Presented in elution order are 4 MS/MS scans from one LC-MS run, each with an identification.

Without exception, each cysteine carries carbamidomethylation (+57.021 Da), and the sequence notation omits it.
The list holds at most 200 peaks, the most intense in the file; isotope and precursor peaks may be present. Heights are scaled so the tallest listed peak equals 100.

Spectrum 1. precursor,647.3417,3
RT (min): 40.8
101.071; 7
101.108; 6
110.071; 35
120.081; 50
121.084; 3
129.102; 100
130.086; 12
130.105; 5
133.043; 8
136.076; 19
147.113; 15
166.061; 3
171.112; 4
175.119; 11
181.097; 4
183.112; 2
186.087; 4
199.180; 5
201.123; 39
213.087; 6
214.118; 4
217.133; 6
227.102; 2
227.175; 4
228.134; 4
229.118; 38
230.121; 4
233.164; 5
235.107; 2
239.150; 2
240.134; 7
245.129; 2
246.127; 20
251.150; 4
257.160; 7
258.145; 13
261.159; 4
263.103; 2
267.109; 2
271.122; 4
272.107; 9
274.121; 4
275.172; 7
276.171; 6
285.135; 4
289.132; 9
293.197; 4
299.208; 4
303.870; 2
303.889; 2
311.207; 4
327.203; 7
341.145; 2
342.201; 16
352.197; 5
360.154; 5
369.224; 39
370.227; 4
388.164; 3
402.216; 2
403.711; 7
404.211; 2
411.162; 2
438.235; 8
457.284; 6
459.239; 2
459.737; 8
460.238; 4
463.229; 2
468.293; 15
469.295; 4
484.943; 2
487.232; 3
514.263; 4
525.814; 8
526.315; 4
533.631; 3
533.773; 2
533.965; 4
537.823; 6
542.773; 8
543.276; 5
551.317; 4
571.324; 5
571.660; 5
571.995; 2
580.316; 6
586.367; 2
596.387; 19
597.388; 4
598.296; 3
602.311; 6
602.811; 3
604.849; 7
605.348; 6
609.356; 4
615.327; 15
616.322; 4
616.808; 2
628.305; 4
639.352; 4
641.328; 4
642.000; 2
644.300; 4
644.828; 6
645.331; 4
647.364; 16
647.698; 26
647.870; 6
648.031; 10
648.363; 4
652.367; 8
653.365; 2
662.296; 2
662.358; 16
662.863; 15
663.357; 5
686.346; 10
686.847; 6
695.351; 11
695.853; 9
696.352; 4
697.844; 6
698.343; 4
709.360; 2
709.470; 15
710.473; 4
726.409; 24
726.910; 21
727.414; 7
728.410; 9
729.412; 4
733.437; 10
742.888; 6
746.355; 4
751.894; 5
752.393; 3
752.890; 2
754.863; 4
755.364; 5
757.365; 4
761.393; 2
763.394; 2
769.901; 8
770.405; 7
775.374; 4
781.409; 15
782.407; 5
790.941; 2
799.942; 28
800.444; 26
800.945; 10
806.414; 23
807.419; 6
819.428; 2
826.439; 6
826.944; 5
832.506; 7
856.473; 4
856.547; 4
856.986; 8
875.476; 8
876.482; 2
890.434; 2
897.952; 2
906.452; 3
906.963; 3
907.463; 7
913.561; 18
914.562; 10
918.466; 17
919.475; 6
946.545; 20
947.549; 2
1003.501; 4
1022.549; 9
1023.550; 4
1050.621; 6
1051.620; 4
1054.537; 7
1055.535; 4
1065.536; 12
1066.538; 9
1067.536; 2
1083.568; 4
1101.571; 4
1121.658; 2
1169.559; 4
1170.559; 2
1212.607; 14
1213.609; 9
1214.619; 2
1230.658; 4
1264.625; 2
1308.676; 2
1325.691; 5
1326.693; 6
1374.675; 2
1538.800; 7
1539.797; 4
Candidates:
1) KCIGGVIFFHETLYQK, probability 99%
Error: +0.4 ppm
Explained intensity: 41%
Protein: Fructose-bisphosphate aldolase C (ALDOC, P09972)
Stretches of unproven order: G5-V6
Ions assigned: imm(Q) = 101.071, a1+ = 101.108, imm(H) = 110.071, imm(F) = 120.081, imm(F) isotope = 121.084, y1-H2O+ = 129.102, y1-NH3+ = 130.086, y1-H2O+ isotope = 130.105, imm(C(cam)) = 133.043, imm(Y) = 136.076, y1+ = 147.113, internal-GGV = 214.118, internal-IGG = 228.134, y2-H2O+ = 257.160, y2-NH3+ = 258.145, b2-H2O+ = 271.122, b2-NH3+ = 272.107, y2+ = 275.172, b2+ = 289.132, internal-IGGV = 327.203, internal-CIGG = 388.164, b3+ = 402.216, y3+ = 438.235, b4+ = 459.239, y7++ = 459.737, y7++ isotope = 460.238, y4+ = 551.317, b6-NH3+ = 598.296, b6+ = 615.327, b11++ = 644.828, b11++ isotope = 645.331, y5+ = 652.367, y5+ isotope = 653.365, b12-H2O++ = 686.346, b12-H2O++ isotope = 686.847, b12++ = 695.351, b12++ isotope = 695.853, b12++ 2nd isotope = 696.352, b7+ = 728.410, b7+ isotope = 729.412, b13-H2O++ = 742.888, b13++ = 751.894, b13++ isotope = 752.393, b13++ 2nd isotope = 752.890, y13-NH3++ = 761.393, y6-H2O+ = 763.394, y13++ = 769.901, y13++ isotope = 770.405, y6+ = 781.409, y6+ isotope = 782.407, y14++ = 826.439, y14++ isotope = 826.944, b8+ = 875.476, b8+ isotope = 876.482, y15-NH3++ = 897.952, y15++ = 906.452, y7+ = 918.466, y7+ isotope = 919.475, b9+ = 1022.549, b9+ isotope = 1023.550, y8+ = 1065.536, y8+ isotope = 1066.538, y8+ 2nd isotope = 1067.536, y9+ = 1212.607, y9+ isotope = 1213.609, y9+ 2nd isotope = 1214.619, y10+ = 1325.691, y10+ isotope = 1326.693, y13+ = 1538.800, y13+ isotope = 1539.797
Probably mixed in: DLLFKDSAHGFLKVPPR (3+), giving y1+ = 175.119, b2+ = 229.118, b3+ = 342.201, y3+ = 369.224, y4+ = 468.293, y5+ = 596.387, y6+ = 709.470, b7+ = 819.428, y8+ = 913.561, y9+ = 1050.621, y10+ = 1121.658

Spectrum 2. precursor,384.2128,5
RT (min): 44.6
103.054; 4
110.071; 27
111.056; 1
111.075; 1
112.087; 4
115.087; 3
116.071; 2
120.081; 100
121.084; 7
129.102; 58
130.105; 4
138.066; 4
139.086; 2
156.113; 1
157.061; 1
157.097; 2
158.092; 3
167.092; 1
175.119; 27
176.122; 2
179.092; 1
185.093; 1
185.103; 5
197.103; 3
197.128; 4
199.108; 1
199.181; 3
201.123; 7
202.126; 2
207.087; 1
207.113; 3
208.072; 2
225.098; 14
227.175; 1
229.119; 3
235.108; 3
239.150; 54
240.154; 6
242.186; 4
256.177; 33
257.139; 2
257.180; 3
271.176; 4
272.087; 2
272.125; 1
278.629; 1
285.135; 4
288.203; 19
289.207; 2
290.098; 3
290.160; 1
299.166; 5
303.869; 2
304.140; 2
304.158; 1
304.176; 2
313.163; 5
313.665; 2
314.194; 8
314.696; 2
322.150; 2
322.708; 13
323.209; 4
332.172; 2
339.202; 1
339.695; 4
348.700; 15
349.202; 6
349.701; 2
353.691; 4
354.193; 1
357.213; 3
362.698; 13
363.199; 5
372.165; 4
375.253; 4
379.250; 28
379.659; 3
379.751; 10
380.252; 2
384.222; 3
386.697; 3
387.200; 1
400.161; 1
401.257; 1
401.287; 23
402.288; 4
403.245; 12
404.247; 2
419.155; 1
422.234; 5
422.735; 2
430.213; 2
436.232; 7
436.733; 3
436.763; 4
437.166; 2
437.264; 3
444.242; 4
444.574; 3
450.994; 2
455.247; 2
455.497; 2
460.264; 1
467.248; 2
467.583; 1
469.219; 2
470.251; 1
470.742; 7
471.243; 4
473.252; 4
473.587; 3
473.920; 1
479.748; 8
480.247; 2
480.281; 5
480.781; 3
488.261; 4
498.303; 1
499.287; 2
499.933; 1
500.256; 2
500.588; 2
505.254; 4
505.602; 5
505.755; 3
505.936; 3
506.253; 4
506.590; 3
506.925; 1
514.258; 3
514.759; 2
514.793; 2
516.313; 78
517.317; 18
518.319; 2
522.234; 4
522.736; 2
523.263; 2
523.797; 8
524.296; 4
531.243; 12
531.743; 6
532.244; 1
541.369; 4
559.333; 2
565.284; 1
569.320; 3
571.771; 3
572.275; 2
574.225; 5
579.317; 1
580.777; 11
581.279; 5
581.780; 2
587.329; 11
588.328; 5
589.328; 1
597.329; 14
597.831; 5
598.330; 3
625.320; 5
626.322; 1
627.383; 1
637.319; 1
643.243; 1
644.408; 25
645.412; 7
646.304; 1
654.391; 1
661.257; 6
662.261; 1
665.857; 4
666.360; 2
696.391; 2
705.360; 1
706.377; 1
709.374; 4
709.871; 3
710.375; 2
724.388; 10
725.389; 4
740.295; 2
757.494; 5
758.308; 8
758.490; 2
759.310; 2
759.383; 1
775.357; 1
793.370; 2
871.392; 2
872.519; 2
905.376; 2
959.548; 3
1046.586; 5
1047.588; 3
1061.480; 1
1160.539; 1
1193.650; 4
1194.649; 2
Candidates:
1) VRFPSHFSSDLKDLLR, probability 99%
Error: +0.4 ppm
Explained intensity: 76%
Stretches of unproven order: V1-R2
Ions assigned: imm(H) = 110.071, imm(H) isotope = 111.075, imm(R-NH3) = 112.087, b2-NH3++ = 120.081, internal-PS-CO = 157.097, y1-NH3+ = 158.092, y1+ = 175.119, y1+ isotope = 176.122, internal-PS = 185.093, internal-SH-CO = 197.103, internal-LL-CO = 199.181, internal-DL-CO = 201.123, internal-DL-CO isotope = 202.126, internal-SH-H2O = 207.087, internal-FS-CO = 207.113, internal-SH = 225.098, internal-LL = 227.175, internal-DL = 229.119, internal-FS = 235.108, b2-NH3+ = 239.150, b2-NH3+ isotope = 240.154, internal-LK = 242.186, b2+ = 256.177, internal-HF-CO = 257.139, b2+ isotope = 257.180, y2-NH3+ = 271.176, internal-SSD-H2O = 272.087, internal-HF = 285.135, y2+ = 288.203, y2+ isotope = 289.207, internal-SSD = 290.098, internal-PSH-H2O = 304.140, internal-RF = 304.176, y5-NH3++ = 314.194, y5-NH3++ isotope = 314.696, internal-PSH = 322.150, y5++ = 322.708, y5++ isotope = 323.209, b6-H2O++ = 353.691, b6-H2O++ isotope = 354.193, internal-DLK = 357.213, b6++ = 362.698, b6++ isotope = 363.199, internal-SHF = 372.165, a3+ = 375.253, y6++ = 379.250, y6++ isotope = 379.751, y6++ 2nd isotope = 380.252, y3+ = 401.287, y3+ isotope = 402.288, b3+ = 403.245, b3+ isotope = 404.247, b7++ = 436.232, b7++ isotope = 436.733, y7++ = 436.763, internal-FSSD = 437.166, y7++ isotope = 437.264, y11+++ = 444.242, y11+++ isotope = 444.574, internal-FPSH = 469.219, b8-H2O++ = 470.742, b8-H2O++ isotope = 471.243, y12+++ = 473.252, y12+++ isotope = 473.587, y12+++ 2nd isotope = 473.920, b8++ = 479.748, b8++ isotope = 480.247, y8++ = 480.281, y8++ isotope = 480.781, internal-RFPS = 488.261, y4-H2O+ = 498.303, y4-NH3+ = 499.287, y13+++ = 505.602, y13+++ isotope = 505.936, b13+++ = 506.253, b13+++ isotope = 506.590, b13+++ 2nd isotope = 506.925, b9-H2O++ = 514.258, b9-H2O++ isotope = 514.759, y9-H2O++ = 514.793, y4+ = 516.313, y4+ isotope = 517.317, y4+ 2nd isotope = 518.319, b9++ = 523.263, y9++ = 523.797, y9++ isotope = 524.296, a5+ = 559.333, b5-H2O+ = 569.320, b10-H2O++ = 571.771, b10-H2O++ isotope = 572.275, b10++ = 580.777, b10++ isotope = 581.279, b10++ 2nd isotope = 581.780, b5+ = 587.329, b5+ isotope = 588.328, b5+ 2nd isotope = 589.328, y10++ = 597.329, y10++ isotope = 597.831, y10++ 2nd isotope = 598.330, y5-NH3+ = 627.383, b11++ = 637.319, y5+ = 644.408, y5+ isotope = 645.412, y11++ = 665.857, y11++ isotope = 666.360, a6+ = 696.391, b6-H2O+ = 706.377, y12++ = 709.374, y12++ isotope = 709.871, y12++ 2nd isotope = 710.375, b6+ = 724.388, b6+ isotope = 725.389, y6+ = 757.494, y6+ isotope = 758.490, y7+ = 872.519, y8+ = 959.548, y9+ = 1046.586, y9+ isotope = 1047.588, b10+ = 1160.539, y10+ = 1193.650, y10+ isotope = 1194.649

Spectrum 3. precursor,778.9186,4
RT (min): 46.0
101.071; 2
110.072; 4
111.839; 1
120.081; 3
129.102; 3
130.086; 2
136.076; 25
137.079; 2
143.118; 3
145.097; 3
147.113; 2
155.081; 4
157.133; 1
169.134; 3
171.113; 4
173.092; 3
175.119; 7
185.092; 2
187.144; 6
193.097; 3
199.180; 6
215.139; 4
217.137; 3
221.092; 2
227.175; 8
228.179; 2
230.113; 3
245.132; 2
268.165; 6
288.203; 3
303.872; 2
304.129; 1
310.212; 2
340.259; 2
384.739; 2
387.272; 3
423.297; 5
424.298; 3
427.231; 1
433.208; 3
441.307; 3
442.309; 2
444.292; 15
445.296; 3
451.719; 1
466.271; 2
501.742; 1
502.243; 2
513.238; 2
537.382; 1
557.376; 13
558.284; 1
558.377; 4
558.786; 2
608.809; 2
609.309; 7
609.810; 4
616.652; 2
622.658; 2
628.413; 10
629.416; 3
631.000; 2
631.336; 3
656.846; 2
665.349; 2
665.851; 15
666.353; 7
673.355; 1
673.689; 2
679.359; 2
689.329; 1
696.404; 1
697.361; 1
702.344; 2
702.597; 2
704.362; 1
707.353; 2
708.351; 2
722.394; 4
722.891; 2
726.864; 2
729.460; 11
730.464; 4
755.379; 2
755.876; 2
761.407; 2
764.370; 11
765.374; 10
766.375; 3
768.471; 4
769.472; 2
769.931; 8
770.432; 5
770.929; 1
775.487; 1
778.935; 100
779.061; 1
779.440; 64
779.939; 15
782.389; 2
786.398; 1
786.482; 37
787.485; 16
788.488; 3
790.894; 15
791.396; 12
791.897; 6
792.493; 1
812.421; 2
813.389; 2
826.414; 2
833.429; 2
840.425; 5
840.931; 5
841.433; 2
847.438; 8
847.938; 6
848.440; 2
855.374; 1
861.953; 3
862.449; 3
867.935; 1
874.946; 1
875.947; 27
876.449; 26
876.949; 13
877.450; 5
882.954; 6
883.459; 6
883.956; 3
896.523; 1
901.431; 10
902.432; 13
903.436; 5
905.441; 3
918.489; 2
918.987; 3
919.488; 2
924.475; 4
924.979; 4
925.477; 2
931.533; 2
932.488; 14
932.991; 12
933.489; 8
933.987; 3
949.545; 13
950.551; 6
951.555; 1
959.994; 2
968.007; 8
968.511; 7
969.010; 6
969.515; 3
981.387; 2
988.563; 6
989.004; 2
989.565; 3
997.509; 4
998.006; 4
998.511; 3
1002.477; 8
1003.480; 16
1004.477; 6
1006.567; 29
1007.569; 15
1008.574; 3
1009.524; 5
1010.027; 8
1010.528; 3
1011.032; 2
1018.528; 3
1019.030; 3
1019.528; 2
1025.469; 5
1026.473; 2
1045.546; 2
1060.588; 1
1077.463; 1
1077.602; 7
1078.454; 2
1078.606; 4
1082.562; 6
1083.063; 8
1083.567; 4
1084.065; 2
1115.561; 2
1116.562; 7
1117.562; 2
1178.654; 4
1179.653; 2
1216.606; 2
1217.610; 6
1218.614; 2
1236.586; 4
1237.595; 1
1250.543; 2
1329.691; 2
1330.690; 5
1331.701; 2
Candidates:
1) VAPSGGKVTVLTHCNTGALATAGYGTALGVIR, probability 99%
Error: -1.5 ppm
Explained intensity: 47%
Protein: Methylthioribose-1-phosphate isomerase (MRI1, Q9BV20)
Stretches of unproven order: V1-A2, S4-V8, T9-V10, L11-G17
Ions assigned: imm(H) = 110.072, imm(Y) = 136.076, imm(Y) isotope = 137.079, a2+ = 143.118, internal-AT-CO = 145.097, internal-AT-H2O = 155.081, b2+ = 171.113, internal-AT = 173.092, y1+ = 175.119, internal-PS = 185.092, internal-LT-CO = 187.144, internal-GY-CO = 193.097, internal-LT = 215.139, internal-GY = 221.092, internal-TGA = 230.113, b3+ = 268.165, y2+ = 288.203, y8-H2O++ = 384.739, y3+ = 387.272, internal-PSGGK = 427.231, y4+ = 444.292, y4+ isotope = 445.296, y9-H2O++ = 466.271, y5+ = 557.376, y5+ isotope = 558.377, y6+ = 628.413, y6+ isotope = 629.416, b21+++ = 679.359, b8+ = 696.404, y7+ = 729.460, y7+ isotope = 730.464, y8-H2O+ = 768.471, y8-H2O+ isotope = 769.472, y8+ = 786.482, y8+ isotope = 787.485, y8+ 2nd isotope = 788.488, b17++ = 840.425, b17++ isotope = 840.931, b17++ 2nd isotope = 841.433, b18++ = 875.947, b18++ isotope = 876.449, b18++ 2nd isotope = 876.949, b18++ 3rd isotope = 877.450, b10+ = 896.523, y19-H2O++ = 924.475, y19-H2O++ isotope = 924.979, y19-H2O++ 2nd isotope = 925.477, y9-H2O+ = 931.533, b19++ = 932.488, b19++ isotope = 932.991, b19++ 2nd isotope = 933.489, b19++ 3rd isotope = 933.987, y9+ = 949.545, y9+ isotope = 950.551, y9+ 2nd isotope = 951.555, b20++ = 968.007, b20++ isotope = 968.511, b20++ 2nd isotope = 969.010, b20++ 3rd isotope = 969.515, y10-H2O+ = 988.563, y10-H2O+ isotope = 989.565, y10+ = 1006.567, y10+ isotope = 1007.569, y10+ 2nd isotope = 1008.574, b21-H2O++ = 1009.524, b21-NH3++ = 1010.027, b21-NH3++ isotope = 1010.528, b21-NH3++ 2nd isotope = 1011.032, b21++ = 1018.528, b21++ isotope = 1019.030, b21++ 2nd isotope = 1019.528, b22-NH3++ = 1045.546, y11+ = 1077.602, y11+ isotope = 1078.606, b23++ = 1082.562, b23++ isotope = 1083.063, b23++ 2nd isotope = 1083.567, b23++ 3rd isotope = 1084.065, y12+ = 1178.654, y12+ isotope = 1179.653
Probably mixed in: LILTLTHGTAVCTR (2+), giving b2+ = 227.175, b3+ = 340.259, b4+ = 441.307, y6+ = 707.353, y7+ = 764.370, b7+ = 792.493, y8+ = 901.431, y9+ = 1002.477, y10+ = 1115.561, y11+ = 1216.606, y12+ = 1329.691

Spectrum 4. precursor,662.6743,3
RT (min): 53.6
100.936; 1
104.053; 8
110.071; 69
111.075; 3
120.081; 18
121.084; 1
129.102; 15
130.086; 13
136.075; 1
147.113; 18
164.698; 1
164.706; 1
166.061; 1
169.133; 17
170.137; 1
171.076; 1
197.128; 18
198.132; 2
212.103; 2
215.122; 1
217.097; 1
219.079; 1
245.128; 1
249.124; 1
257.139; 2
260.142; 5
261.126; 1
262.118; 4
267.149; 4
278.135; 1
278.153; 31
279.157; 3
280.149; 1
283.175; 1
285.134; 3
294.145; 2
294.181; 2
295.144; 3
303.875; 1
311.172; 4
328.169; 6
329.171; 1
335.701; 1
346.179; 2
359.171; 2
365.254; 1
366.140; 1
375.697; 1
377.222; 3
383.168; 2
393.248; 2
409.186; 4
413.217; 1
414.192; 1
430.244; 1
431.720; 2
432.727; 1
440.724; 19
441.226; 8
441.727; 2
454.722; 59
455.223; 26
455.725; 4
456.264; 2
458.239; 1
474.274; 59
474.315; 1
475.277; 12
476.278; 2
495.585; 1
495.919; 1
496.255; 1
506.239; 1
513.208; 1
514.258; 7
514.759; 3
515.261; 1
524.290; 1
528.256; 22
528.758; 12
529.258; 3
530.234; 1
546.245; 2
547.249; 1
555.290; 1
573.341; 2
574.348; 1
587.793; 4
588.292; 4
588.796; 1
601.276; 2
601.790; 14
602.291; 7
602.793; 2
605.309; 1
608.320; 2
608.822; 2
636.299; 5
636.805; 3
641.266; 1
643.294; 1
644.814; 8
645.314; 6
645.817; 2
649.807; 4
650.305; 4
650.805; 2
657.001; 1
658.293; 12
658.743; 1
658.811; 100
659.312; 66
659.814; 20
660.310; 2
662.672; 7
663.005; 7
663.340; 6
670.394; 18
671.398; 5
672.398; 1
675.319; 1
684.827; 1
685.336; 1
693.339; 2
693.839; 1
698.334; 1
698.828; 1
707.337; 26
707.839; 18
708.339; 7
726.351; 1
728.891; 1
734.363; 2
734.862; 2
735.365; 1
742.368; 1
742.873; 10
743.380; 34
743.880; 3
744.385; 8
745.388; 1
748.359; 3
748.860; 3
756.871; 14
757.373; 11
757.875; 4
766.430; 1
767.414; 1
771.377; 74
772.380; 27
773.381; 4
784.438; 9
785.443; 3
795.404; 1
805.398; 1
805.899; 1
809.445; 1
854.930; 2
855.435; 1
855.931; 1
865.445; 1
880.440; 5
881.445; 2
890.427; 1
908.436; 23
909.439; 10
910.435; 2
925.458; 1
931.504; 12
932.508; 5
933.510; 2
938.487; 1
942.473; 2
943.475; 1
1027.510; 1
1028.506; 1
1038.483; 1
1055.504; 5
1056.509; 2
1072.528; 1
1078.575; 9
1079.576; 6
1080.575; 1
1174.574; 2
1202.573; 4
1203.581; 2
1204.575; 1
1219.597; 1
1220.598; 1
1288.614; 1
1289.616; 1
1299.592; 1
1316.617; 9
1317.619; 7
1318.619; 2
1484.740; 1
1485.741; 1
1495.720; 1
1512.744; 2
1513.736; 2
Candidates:
1) [-17.0265]-QDRFAGLHFFNPVPVMK, probability 99%
Error: +1.5 ppm
Explained intensity: 90%
Protein: Hydroxyacyl-coenzyme A dehydrogenase, mitochondrial (HADH, Q16836)
Stretches of unproven order: Q1-R3
Ions assigned: imm(M) = 104.053, imm(H) = 110.071, imm(H) isotope = 111.075, imm(F) = 120.081, imm(F) isotope = 121.084, y1-H2O+ = 129.102, y1-NH3+ = 130.086, y1+ = 147.113, internal-PV-CO = 169.133, internal-PV-CO isotope = 170.137, internal-PV = 197.128, internal-PV isotope = 198.132, internal-NP = 212.103, internal-HF-CO = 257.139, y2-H2O+ = 260.142, y2-NH3+ = 261.126, internal-FN = 262.118, internal-FF-CO = 267.149, y2+ = 278.153, y2+ isotope = 279.157, internal-HF = 285.134, internal-PVP = 294.181, internal-FF = 295.144, internal-NPV = 311.172, internal-PVM = 328.169, internal-PVM isotope = 329.171, y6++ = 335.701, internal-FNP = 359.171, b3-NH3+ = 366.140, y3+ = 377.222, b3+ = 383.168, internal-PVPV = 393.248, internal-FFN = 409.186, b8++ = 454.722, b8++ isotope = 455.223, b8++ 2nd isotope = 455.725, y4-H2O+ = 456.264, internal-FNPV = 458.239, y4+ = 474.274, y4+ isotope = 475.277, y4+ 2nd isotope = 476.278, internal-FFNP = 506.239, b4-NH3+ = 513.208, internal-PVPVM = 524.290, b9++ = 528.256, b9++ isotope = 528.758, b9++ 2nd isotope = 529.258, b4+ = 530.234, internal-HFFN = 546.245, internal-HFFN isotope = 547.249, y5+ = 573.341, y5+ isotope = 574.348, b5+ = 601.276, b10++ = 601.790, b10++ isotope = 602.291, b10++ 2nd isotope = 602.793, y10++ = 608.320, y10++ isotope = 608.822, b6-NH3+ = 641.266, b11-H2O++ = 649.807, b11-H2O++ isotope = 650.305, b11-H2O++ 2nd isotope = 650.805, parent-NH3+++ = 657.001, b6+ = 658.293, b11++ = 658.811, b11++ isotope = 659.312, b11++ 2nd isotope = 659.814, b11++ 3rd isotope = 660.310, parent+++ = 662.672, parent+++ isotope = 663.005, parent+++ 2nd isotope = 663.340, y6+ = 670.394, y6+ isotope = 671.398, y6+ 2nd isotope = 672.398, b12-H2O++ = 698.334, b12++ = 707.337, b12++ isotope = 707.839, b12++ 2nd isotope = 708.339, y13++ = 728.891, a7+ = 743.380, a7+ isotope = 744.385, a7+ 2nd isotope = 745.388, b13-NH3++ = 748.359, b13-NH3++ isotope = 748.860, b13++ = 756.871, b13++ isotope = 757.373, b13++ 2nd isotope = 757.875, y7-NH3+ = 767.414, b7+ = 771.377, b7+ isotope = 772.380, b7+ 2nd isotope = 773.381, y7+ = 784.438, y7+ isotope = 785.443, b14++ = 805.398, b15++ = 854.930, b15++ isotope = 855.435, b15++ 2nd isotope = 855.931, a8+ = 880.440, a8+ isotope = 881.445, b8-H2O+ = 890.427, b8+ = 908.436, b8+ isotope = 909.439, b8+ 2nd isotope = 910.435, y8+ = 931.504, y8+ isotope = 932.508, y8+ 2nd isotope = 933.510, a9+ = 1027.510, a9+ isotope = 1028.506, b9-NH3+ = 1038.483, b9+ = 1055.504, b9+ isotope = 1056.509, y9+ = 1078.575, y9+ isotope = 1079.576, y9+ 2nd isotope = 1080.575, a10+ = 1174.574, b10+ = 1202.573, b10+ isotope = 1203.581, b10+ 2nd isotope = 1204.575, a11+ = 1288.614, a11+ isotope = 1289.616, b11-NH3+ = 1299.592, b11+ = 1316.617, b11+ isotope = 1317.619, b11+ 2nd isotope = 1318.619, a13+ = 1484.740, b13-NH3+ = 1495.720, b13+ = 1512.744, b13+ isotope = 1513.736

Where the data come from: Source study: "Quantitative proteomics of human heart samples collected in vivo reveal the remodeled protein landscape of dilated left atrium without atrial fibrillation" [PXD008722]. Sample source (organism): Homo sapiens. Experimental condition: material: right atrium biopsy; clinical group: mitral valve regurgitation; fraction: 6. Digestion: trypsin. Fragmentation: HCD; instrument: Q Exactive.